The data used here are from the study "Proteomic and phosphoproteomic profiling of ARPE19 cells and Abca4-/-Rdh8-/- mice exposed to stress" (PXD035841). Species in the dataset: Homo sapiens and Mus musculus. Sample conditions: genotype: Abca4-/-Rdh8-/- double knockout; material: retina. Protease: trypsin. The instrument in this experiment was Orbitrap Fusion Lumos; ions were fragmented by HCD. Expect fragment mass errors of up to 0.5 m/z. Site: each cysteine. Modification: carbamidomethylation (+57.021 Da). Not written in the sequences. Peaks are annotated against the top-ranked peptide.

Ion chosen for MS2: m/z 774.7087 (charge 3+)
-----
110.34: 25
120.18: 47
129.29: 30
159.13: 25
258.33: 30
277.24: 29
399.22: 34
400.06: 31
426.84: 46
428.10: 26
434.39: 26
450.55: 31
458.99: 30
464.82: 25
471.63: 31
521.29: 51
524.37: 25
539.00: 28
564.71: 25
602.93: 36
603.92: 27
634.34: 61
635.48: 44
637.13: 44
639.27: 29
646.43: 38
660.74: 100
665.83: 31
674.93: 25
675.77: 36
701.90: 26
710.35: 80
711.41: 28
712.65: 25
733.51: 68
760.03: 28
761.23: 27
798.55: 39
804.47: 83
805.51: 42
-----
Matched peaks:
120.18 → imm(F)
399.22 → b6^2+
434.39 → y4
450.55 → b11^3+
464.82 → b7^2+
521.29 → y5
524.37 → b4
602.93 → b9^2+
634.34 → y6
646.43 → b10^2+
674.93 → b11^2+
710.35 → b12^2+
733.51 → y7
760.03 → b13^2+
804.47 → y8
805.51 → y8 isotope
Sequences that fit:
#1 HKEECLMFESGAVAVLSSAEK - 0.99
Molecular formula: C99H160N26O34S2 | Calculated mass: 2321.1032 Da | Matched intensity: 46% | Order not shown by the fragments: H1-E4, C5-L6, F8-E9, S18-K21